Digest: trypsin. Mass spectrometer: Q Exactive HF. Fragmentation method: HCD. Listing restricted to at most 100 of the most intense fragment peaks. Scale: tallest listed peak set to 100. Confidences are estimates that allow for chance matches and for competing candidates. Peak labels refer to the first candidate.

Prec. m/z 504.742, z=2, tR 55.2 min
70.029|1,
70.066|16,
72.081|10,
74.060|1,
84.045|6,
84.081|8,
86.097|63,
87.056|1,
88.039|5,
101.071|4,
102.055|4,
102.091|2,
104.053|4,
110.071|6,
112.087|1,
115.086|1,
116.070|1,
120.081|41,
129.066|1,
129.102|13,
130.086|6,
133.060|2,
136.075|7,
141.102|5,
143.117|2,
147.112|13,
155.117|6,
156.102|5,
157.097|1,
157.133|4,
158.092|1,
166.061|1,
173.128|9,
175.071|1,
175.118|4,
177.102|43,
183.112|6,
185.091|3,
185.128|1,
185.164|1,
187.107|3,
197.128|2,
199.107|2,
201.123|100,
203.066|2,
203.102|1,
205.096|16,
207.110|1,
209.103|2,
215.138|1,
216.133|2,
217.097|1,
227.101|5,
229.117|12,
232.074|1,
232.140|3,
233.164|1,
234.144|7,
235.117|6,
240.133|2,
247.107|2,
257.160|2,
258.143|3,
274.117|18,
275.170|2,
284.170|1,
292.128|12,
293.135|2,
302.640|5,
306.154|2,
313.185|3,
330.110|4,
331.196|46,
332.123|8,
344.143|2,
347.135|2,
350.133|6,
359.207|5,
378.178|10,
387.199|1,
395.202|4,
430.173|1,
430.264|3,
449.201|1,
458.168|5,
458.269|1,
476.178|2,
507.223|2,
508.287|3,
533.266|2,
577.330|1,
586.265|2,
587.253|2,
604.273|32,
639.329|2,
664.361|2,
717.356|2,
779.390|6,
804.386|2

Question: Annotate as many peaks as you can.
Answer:
147.112 → y_1 +K
275.170 → y_2 +Q
378.178 → y_3 +C
507.223 → y_4 +E
604.273 → y_5 +P
302.640 → y_5^2+
717.356 → y_6 +I
804.386 → y_7 +S
205.096 → b_2 +GF
292.128 → b_3 +S
129.102 → y_1-H2O
130.086 → y_1-NH3
257.160 → y_2-H2O
258.143 → y_2-NH3
586.265 → y_5-H2O
274.117 → b_3-H2O
387.199 → b_4-H2O
177.102 → a_2
173.128 → SI-CO internal
183.112 → SI-H2O internal
199.107 → PE-CO internal
201.123 → SI internal
227.101 → PE internal
232.074 → CQ internal
330.110 → PEC internal
458.168 → PECQ internal
70.066 → imm P
84.045 → imm E-H2O
84.081 → imm K-NH3
86.097 → imm L/I
101.071 → imm Q
102.055 → imm E
120.081 → imm F

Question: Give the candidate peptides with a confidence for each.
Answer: GFSIPECQK - 0.90
Likely interfering peptide: DIDSFVPSK (2+, m/z 504.25): b_2 229.117, y_2 234.144, y_3 331.196, b_3 344.143, y_4 430.264, y_5 577.330, y_6 664.361, y_7 779.390